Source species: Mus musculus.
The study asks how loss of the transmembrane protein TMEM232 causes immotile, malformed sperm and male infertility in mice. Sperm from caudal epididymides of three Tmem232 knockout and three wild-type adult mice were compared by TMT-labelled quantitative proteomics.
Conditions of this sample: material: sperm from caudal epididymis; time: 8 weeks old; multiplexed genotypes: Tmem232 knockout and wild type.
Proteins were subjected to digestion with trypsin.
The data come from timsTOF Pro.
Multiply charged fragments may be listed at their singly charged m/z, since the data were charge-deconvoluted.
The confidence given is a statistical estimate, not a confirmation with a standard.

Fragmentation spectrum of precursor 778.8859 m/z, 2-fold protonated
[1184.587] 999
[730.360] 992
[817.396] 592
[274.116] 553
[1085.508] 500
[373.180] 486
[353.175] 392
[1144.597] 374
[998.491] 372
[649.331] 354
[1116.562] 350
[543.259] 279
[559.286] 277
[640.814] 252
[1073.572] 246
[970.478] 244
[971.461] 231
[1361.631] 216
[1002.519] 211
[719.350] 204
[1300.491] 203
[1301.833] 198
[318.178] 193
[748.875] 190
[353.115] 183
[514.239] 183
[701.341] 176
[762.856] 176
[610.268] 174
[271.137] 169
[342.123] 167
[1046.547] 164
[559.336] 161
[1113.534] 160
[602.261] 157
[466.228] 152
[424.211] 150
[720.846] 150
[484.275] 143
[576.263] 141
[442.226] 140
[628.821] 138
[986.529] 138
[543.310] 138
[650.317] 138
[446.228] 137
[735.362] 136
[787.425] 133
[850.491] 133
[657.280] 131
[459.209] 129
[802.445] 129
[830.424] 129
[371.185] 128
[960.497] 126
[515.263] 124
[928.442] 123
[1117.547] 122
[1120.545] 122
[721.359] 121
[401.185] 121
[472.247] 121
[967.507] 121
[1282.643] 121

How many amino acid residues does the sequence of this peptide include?
The peptide is 14 residues long.

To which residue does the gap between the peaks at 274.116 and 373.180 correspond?
The residue matching the gap of 99.064 is valine (V), residue mass 99.068.

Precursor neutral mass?
The expression (m/z − 1.00728) × 2 evaluates to 1555.757 Da.

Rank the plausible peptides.
SWVVSAAHC[Carbamidomethyl]IQGNK
Certainty: 99%

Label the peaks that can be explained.
274.116 [b2], 318.178 [y3], 373.180 [b3], 446.228 [y4], 472.247 [b4], 543.259 [y10^2], 559.286 [b5], 719.350 [y6], 735.362 [y13^2], 998.491 [y9], 1085.508 [y10], 1184.587 [y11]

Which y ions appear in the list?
y3, y4, y6, y9, y10, y11 and y13.

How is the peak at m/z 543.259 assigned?
The peak at m/z 543.259 comes from y10^2, that is, the last 10 residues (SAAHCIQGNK), charge 2+.